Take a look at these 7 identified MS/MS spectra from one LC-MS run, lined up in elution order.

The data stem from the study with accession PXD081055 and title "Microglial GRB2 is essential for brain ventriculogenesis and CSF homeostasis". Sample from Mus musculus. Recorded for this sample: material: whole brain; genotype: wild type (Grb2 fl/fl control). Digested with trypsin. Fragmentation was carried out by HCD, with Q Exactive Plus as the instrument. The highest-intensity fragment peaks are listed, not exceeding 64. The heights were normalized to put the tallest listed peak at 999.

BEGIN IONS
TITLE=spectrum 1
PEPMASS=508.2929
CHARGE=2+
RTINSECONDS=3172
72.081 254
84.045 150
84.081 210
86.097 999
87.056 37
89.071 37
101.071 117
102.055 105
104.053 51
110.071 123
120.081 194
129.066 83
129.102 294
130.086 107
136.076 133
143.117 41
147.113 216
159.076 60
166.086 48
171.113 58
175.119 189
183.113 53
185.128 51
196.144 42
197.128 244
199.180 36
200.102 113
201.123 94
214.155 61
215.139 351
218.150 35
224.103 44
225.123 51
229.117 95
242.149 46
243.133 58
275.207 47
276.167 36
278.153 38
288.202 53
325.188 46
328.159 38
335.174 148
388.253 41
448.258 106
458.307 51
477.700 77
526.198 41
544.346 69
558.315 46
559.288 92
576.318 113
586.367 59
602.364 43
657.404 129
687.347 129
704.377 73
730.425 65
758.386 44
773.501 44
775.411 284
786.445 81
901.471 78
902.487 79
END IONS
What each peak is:
- 86.10: imm L/I
- 129.10: y1-H2O
- 72.08: imm V
- 147.11: y1
- 84.08: imm K-NH3
- 84.05: imm Q-NH3
- 101.07: imm Q
- 130.09: y1-NH3
- 902.49: y9
- 544.35: y5
- 171.11: b2
- 388.25: y3
- 143.12: a2
Peptide: LGDSVGVLQK
ID confidence: 99%
Competing matches: none
Precursor error: +0.3 ppm

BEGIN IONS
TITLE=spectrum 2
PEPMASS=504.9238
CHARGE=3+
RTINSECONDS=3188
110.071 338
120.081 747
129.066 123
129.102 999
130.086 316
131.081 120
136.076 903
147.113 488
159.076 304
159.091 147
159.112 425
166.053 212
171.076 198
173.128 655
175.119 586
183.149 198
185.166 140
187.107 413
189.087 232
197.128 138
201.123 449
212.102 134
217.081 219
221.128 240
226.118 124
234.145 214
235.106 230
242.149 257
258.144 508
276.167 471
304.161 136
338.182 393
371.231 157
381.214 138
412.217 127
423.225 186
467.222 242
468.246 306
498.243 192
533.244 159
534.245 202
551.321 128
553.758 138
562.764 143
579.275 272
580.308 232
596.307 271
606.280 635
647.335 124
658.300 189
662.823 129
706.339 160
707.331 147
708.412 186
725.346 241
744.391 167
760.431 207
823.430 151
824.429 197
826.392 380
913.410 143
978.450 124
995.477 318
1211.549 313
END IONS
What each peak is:
- 129.10: y1-H2O
- 120.08: imm F
- 258.14: b3
- 147.11: y1
- 826.39: y7
- 130.09: y1-NH3
- 468.25: y4
- 159.08: b2
- 579.28: y5-NH3
- 596.31: y5
- 725.35: y6
- 234.15: y2
- 371.23: b4
- 707.33: y6-H2O
- 562.76: y10-H2O^2
- 381.21: y3
- 131.08: a2
Peptide: TGVIQTSTEQSFSK
ID confidence: 99%
Competing matches: none
Precursor error: +1.9 ppm

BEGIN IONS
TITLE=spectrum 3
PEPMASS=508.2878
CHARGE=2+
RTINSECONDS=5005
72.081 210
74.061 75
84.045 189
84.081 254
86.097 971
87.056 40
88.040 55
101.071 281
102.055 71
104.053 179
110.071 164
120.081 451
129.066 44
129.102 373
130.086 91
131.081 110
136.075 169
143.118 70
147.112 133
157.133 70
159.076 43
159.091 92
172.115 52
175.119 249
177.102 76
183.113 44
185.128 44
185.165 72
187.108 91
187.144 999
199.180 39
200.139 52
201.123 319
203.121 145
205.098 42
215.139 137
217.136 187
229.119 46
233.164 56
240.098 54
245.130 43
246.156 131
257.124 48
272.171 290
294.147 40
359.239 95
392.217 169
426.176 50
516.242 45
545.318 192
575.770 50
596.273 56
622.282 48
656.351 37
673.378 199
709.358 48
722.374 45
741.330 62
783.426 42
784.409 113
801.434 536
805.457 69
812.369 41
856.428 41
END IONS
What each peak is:
- 187.14: a2
- 86.10: imm L/I
- 801.43: y6
- 101.07: imm Q
- 175.12: y1
- 673.38: y5
- 545.32: y4
- 84.05: imm Q-NH3
- 215.14: b2
- 246.16: y2
- 784.41: y6-NH3
- 359.24: y3
- 159.09: imm W
- 74.06: a1
- 157.13: int(LA-CO)
- 257.12: int(QQ)
- 185.13: int(LA)
- 656.35: y5-NH3
Peptide: TIQQWLAR
ID confidence: 99%
Competing matches: none
Precursor error: -0.0 ppm

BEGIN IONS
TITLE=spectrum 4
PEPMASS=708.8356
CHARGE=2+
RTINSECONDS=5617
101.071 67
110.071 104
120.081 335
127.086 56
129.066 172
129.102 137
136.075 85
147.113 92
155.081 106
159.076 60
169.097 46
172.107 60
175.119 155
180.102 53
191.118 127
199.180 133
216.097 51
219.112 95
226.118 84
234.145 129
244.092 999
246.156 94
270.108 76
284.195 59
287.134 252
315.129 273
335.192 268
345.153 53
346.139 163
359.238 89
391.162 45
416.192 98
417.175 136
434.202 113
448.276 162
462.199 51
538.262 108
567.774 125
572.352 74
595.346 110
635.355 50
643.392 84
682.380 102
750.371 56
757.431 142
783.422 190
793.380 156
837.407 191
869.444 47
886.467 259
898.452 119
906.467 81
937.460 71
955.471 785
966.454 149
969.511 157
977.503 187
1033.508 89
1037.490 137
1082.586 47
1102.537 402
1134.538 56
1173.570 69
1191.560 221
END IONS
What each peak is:
- 244.09: b3
- 955.47: y9
- 1102.54: y10
- 120.08: imm F
- 315.13: b4
- 335.19: y3
- 287.13: a4
- 783.42: y7
- 129.07: b2
- 448.28: y4
- 129.10: y1-H2O
- 234.15: y2
- 191.12: int(AF-CO)
- 898.45: y8
- 434.20: a5
- 595.35: y5
- 682.38: y6
- 219.11: int(AF)
- 147.11: y1
- 937.46: y9-H2O
- 1173.57: y11
- 101.07: a2
- 216.10: a3
- 462.20: b5
- 391.16: int(GDAF)
Peptide: AGDAFGDTSFLTSK
ID confidence: 99%
Competing matches: none
Precursor error: -0.2 ppm
Likely interfering peptide: ILGPAESDEFLAR, charge 2, m/z 709.37; its peaks: y1 175.12, y2 246.16, b3 284.20, y3 359.24, y6 750.37, y7 837.41, y8 966.45, y9 1037.49, y10 1134.54, y11 1191.56

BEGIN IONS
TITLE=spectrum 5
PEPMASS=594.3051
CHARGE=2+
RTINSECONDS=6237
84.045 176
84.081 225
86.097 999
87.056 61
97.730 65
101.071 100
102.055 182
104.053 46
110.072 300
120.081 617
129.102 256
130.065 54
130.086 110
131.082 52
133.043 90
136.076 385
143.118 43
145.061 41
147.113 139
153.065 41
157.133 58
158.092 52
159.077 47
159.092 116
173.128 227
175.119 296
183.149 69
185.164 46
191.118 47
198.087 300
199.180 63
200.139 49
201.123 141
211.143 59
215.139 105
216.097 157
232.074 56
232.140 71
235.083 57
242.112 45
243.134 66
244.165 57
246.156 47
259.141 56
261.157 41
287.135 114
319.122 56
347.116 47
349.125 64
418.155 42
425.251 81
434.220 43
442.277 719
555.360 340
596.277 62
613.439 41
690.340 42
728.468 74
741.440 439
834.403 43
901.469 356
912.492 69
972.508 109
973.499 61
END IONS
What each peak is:
- 86.10: imm L/I
- 442.28: y4
- 741.44: y6
- 901.47: y7
- 555.36: y5
- 198.09: b3-H2O
- 175.12: y1
- 216.10: b3
- 159.09: imm W
- 287.14: b4
- 972.51: y8
- 133.04: imm C(cam)
- 425.25: y4-NH3
- 232.14: y2
- 183.15: int(LP-CO)
- 211.14: int(LP)
- 232.07: int(AC[Carbamidomethyl])
- 259.14: a4
- 319.12: int(C[Carbamidomethyl]W-CO)
- 131.08: int(SA-CO)
- 158.09: y1-NH3
- 347.12: int(C[Carbamidomethyl]W)
- 159.08: int(SA)
- 418.16: int(AC[Carbamidomethyl]W)
- 145.06: b2
Peptide: GSAAC[Carbamidomethyl]WLPLGR
ID confidence: 99%
Competing matches: none
Precursor error: +3.3 ppm

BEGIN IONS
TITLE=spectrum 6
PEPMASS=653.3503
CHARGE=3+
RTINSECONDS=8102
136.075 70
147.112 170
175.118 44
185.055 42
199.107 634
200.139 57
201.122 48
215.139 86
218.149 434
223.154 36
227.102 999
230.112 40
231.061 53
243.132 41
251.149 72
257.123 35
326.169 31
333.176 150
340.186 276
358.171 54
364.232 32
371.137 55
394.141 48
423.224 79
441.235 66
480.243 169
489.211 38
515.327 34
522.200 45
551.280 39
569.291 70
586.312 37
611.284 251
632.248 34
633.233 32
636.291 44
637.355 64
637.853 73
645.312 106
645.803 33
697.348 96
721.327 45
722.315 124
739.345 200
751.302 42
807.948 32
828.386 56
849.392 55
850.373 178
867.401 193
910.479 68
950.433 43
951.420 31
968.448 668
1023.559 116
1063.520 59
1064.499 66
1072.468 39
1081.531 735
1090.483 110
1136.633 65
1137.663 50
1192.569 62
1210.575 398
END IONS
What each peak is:
- 1023.56: y8
- 637.85: y10^2 iso1
- 910.48: y7
- 1136.63: y9
- 637.36: y10^2
- 231.06: b2
- 175.12: y1
- 515.33: y4
- 807.95: y13^2
Peptide: DDLEVIHLIEEHQLVR
ID confidence: 90%
Competing matches: none
Precursor error: +1.1 ppm

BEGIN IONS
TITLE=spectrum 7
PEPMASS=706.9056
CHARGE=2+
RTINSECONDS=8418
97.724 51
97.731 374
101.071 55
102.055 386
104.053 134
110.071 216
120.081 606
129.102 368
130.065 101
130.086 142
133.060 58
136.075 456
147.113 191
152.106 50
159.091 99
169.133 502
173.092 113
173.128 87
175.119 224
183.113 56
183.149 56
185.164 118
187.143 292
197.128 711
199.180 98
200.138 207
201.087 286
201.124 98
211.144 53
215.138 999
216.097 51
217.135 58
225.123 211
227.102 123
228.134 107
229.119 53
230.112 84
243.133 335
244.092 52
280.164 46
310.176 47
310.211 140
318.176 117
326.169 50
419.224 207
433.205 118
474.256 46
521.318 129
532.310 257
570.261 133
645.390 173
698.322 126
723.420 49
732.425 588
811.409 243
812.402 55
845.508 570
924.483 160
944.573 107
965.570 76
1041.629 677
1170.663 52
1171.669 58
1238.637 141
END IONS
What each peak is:
- 215.14: a2
- 197.13: int(PV)
- 1041.63: y11
- 732.43: y8
- 845.51: y9
- 169.13: int(PV-CO)
- 102.06: a1
- 129.10: y1-H2O
- 243.13: b2
- 532.31: y6
- 225.12: b2-H2O
- 419.22: y5
- 147.11: y1
- 645.39: y7
- 130.09: y1-NH3
- 310.21: int(PVL)
- 521.32: y11^2
- 227.10: int(EP)
- 318.18: y4
- 944.57: y10
- 201.12: int(LS)
- 173.13: int(LS-CO)
- 1171.67: y12 iso1
- 183.11: int(LS-H2O)
- 1170.66: y12
- 216.10: int(TGG)
- 326.17: int(EPV)
Peptide: EIEPVLSILTGGGK
ID confidence: 99%
Competing matches: none
Precursor error: +3.1 ppm
Likely interfering peptide: LTLENFYSNLILQHEER, charge 3, m/z 707.03; its peaks: y1 175.12, y3 433.21, y4 570.26, y5 698.32, y6 811.41, y7 924.48